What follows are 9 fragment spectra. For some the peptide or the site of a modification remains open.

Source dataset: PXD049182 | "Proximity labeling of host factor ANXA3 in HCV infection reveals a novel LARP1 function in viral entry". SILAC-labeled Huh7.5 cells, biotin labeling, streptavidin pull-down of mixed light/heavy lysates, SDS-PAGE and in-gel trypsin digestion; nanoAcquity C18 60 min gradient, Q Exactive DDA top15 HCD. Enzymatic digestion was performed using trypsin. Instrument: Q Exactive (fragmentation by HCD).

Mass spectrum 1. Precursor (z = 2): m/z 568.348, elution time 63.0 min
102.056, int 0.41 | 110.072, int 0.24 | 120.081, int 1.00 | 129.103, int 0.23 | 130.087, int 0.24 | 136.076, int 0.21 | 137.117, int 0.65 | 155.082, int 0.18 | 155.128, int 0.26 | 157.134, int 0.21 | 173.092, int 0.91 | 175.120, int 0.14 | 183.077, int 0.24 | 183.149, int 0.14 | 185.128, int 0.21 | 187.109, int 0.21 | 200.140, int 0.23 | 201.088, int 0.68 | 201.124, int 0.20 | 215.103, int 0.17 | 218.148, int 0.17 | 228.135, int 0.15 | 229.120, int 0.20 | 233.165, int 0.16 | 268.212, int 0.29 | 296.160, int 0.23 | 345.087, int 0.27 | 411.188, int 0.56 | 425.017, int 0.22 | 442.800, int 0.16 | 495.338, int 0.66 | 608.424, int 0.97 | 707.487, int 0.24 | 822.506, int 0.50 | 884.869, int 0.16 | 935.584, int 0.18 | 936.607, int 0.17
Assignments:
155.128,y1 +K[Label:13C(6)15N(2)]
268.212,y2 +L
495.338,y5 +GAV
608.424,y6 +L
707.487,y7 +V
822.506,y8 +D
935.584,y9 +L
201.088,b2 +EA
137.117,y1-H2O
183.077,b2-H2O
296.160,b3-H2O
411.188,b4-H2O
102.056,a1
173.092,a2
157.134,int(AL-CO)
185.128,int(AL)
187.109,int(DV-CO)
201.124,int(LD-CO)
215.103,int(DV)
228.135,int(GAV)
229.120,int(LD)
ID: EALDVLGAVLK[Label:13C(6)15N(2)] 99%
Molecular formula: C45[13C]6H90N10[15N]2O16

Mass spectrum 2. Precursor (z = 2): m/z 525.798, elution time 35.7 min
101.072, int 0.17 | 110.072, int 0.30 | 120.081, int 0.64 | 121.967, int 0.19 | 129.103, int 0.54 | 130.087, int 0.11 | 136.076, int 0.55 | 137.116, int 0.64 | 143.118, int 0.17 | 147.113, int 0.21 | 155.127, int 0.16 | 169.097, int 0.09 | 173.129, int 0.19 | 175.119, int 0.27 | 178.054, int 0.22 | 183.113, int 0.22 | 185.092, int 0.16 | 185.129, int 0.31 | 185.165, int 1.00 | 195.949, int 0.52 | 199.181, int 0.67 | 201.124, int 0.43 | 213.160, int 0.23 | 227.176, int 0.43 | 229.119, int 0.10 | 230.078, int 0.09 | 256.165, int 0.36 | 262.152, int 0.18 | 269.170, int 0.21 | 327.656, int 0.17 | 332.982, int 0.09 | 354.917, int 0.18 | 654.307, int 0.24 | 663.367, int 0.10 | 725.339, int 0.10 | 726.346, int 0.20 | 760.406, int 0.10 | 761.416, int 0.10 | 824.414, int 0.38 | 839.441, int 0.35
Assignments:
185.129,y1 +R[Label:13C(6)15N(4)]
256.165,y2 +A
654.307,y6
327.656,y6++
725.339,y7 +A
824.414,y8 +V
227.176,b2 +LI
199.181,a2
ID: LIVAPDADAR[Label:13C(6)15N(4)] 99%
Molecular formula: C39[13C]6H77N9[15N]4O15

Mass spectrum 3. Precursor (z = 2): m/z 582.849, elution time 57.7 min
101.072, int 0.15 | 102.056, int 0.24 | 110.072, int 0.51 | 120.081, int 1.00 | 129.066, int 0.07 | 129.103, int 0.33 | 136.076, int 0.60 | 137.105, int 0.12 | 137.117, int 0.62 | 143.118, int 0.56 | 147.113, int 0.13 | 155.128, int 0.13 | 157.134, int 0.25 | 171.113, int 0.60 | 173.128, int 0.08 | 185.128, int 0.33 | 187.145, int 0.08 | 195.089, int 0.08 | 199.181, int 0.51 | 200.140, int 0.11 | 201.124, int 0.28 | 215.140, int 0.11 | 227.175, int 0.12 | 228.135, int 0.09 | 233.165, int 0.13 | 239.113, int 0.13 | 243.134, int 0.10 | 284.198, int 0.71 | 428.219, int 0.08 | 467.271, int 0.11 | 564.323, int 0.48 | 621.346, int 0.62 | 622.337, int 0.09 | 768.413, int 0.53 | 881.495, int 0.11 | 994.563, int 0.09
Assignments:
155.128,y1 +K[Label:13C(6)15N(2)]
467.271,y5
564.323,y6 +P
621.346,y7 +G
768.413,y8 +F
881.495,y9 +L
171.113,b2 +GI
284.198,b3 +L
137.117,y1-H2O
143.118,a2
199.181,int(IL-CO)
227.175,int(IL)
120.081,imm(F)
ID: GILLFGPPGTGK[Label:13C(6)15N(2)] 99%
Molecular formula: C49[13C]6H89N11[15N]2O14

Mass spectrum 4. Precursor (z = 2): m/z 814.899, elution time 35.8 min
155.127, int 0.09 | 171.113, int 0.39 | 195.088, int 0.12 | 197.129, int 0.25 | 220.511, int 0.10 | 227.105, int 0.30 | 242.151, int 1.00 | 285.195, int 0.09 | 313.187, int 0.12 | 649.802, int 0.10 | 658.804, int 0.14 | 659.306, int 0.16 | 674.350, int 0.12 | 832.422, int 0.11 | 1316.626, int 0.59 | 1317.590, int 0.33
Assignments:
155.127,y1 +K[Label:13C(6)15N(2)]
674.350,y6
832.422,y8 +SA
1316.626,y12
658.804,y12++
171.113,b2 +LG
242.151,b3 +A
313.187,b4 +A
649.802,y12-H2O++
227.105,int(PE)
659.306,y12++ isotope
ID: LGAAPEEESAYVAGEK[Label:13C(6)15N(2)] 90%
Molecular formula: C64[13C]6H109N15[15N]2O27

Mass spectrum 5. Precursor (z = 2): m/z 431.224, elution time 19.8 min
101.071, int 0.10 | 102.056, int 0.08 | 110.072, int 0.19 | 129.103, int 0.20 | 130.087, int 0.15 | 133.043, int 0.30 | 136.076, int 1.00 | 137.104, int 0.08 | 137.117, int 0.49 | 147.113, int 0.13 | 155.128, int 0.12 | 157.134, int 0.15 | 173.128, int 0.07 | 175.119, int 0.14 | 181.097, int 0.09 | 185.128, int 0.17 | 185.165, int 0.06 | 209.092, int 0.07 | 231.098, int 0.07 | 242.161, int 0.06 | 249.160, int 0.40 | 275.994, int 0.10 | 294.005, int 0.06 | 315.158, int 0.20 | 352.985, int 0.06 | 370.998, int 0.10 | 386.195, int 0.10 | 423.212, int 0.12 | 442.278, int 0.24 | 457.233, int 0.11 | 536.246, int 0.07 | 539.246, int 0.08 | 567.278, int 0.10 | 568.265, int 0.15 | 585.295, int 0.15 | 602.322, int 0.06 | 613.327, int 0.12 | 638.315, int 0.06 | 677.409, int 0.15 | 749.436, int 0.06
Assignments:
155.128,y1 +K[Label:13C(6)15N(2)]
315.158,y2 +C[Carbamidomethyl]
386.195,y3 +A
457.233,y4 +A
585.295,y5 +Q
137.117,y1-H2O
568.265,y5-NH3
249.160,a2
101.071,imm(Q)
133.043,imm(C(cam))
136.076,imm(Y)
ID: YIQAAC[Carbamidomethyl]K[Label:13C(6)15N(2)] 99%
Molecular formula: C31[13C]6H60N8[15N]2O11S

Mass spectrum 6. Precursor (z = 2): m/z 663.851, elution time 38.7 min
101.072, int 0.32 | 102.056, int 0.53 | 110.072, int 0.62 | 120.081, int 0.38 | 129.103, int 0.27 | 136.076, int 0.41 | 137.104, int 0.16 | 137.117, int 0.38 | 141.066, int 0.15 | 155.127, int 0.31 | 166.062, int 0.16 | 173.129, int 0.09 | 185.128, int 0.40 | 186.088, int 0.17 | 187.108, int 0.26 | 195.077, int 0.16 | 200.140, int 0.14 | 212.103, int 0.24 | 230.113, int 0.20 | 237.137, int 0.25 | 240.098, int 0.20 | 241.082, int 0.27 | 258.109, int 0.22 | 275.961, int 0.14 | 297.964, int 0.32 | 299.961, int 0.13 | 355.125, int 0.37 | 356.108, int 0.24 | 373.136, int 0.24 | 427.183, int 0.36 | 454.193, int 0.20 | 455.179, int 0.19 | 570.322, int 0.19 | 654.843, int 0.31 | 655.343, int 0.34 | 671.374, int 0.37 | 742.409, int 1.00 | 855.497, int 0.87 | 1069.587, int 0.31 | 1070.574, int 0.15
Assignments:
185.128,y1 +R[Label:13C(6)15N(4)]
570.322,y5
671.374,y6 +T
742.409,y7 +A
855.497,y8 +I
1069.587,y10 +DV
258.109,b2 +QE
373.136,b3 +D
240.098,b2-H2O
241.082,b2-NH3
355.125,b3-H2O
356.108,b3-NH3
454.193,b4-H2O
455.179,b4-NH3
101.072,a1
230.113,a2
654.843,parent-H2O++
655.343,parent-NH3++
186.088,int(AN)
102.056,imm(E)
ID: QEDVIATANLSR[Label:13C(6)15N(4)] 99%
Molecular formula: C48[13C]6H93N13[15N]4O21

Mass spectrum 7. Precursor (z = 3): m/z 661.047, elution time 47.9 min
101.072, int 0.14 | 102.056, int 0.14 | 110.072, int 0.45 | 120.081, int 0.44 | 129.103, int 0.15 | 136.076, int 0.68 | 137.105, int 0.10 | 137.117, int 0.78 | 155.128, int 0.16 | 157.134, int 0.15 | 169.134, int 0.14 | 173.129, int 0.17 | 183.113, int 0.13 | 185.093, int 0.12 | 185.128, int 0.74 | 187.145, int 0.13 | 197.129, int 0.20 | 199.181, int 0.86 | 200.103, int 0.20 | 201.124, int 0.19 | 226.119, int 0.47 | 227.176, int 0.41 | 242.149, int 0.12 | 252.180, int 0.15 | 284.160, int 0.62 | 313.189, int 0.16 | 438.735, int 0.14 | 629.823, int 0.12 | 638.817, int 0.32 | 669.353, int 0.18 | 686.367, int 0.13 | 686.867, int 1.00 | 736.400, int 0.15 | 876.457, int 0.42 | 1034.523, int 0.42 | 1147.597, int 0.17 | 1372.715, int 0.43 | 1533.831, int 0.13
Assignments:
185.128,y1 +R[Label:13C(6)15N(4)]
876.457,y7
438.735,y7++
1034.523,y9 +SA
1147.597,y10 +I
1372.715,y12 +PQ
686.867,y12++
736.400,y13++ +V
227.176,b2 +LL
629.823,y11-NH3++
199.181,a2
169.134,int(PV-CO)
173.129,int(LS-CO)
183.113,int(LS-H2O)
185.093,int(SP)
197.129,int(PV)
201.124,int(LS)
226.119,int(PQ)
242.149,int(QI)
284.160,int(SPV)
101.072,imm(Q)
102.056,imm(E)
ID: LLSPVVPQISAPQSNK[Label:13C(6)15N(2)]ER[Label:13C(6)15N(4)] 90%
Molecular formula: C74[13C]12H147N19[15N]6O27

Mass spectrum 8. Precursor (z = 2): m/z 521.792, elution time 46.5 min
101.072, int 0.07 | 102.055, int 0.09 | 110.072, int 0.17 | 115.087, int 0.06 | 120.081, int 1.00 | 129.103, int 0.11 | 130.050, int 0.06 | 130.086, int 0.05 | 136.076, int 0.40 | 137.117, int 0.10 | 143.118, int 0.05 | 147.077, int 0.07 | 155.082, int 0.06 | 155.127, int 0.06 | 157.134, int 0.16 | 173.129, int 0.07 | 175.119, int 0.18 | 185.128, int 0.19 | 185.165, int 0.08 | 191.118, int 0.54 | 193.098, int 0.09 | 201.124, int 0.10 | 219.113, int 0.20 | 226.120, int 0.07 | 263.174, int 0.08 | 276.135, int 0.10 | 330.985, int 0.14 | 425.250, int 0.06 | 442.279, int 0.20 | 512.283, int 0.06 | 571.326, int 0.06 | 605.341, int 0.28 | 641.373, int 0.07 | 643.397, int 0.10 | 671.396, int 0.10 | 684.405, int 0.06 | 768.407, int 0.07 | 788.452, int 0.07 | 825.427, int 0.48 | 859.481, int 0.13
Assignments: nothing assigned
ID: no confident match

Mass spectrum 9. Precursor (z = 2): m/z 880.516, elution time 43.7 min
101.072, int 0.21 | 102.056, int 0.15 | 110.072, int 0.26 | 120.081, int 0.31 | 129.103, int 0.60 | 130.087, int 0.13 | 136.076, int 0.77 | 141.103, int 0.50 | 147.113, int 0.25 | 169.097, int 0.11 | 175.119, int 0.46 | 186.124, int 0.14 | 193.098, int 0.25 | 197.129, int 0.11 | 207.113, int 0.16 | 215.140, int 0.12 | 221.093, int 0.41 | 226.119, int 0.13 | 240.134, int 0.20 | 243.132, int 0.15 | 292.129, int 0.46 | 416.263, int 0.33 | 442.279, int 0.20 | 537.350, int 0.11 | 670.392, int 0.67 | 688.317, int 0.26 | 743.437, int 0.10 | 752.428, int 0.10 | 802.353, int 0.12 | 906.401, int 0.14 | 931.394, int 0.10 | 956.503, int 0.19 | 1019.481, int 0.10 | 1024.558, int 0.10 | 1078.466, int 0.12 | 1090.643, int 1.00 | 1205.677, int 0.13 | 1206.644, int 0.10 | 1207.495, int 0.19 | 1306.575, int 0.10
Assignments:
175.119,y1 +R
416.263,y3 +QL
743.437,y6 +VLD
1090.643,y9 +PHL
1205.677,y10 +D
442.279,b4
670.392,b6 +LD
240.134,b2-NH3
537.350,b5-H2O
101.072,imm(Q)
110.072,imm(H)
ID: K[Carbamidomethyl]AGKLDPHLVLDQLR 45%; KAGK[Carbamidomethyl]LDPHLVLDQLR 15%; [Carbamidomethyl]-KAGKLDPHLVLDQLR 15%
Too few site-determining ions to place the modification firmly.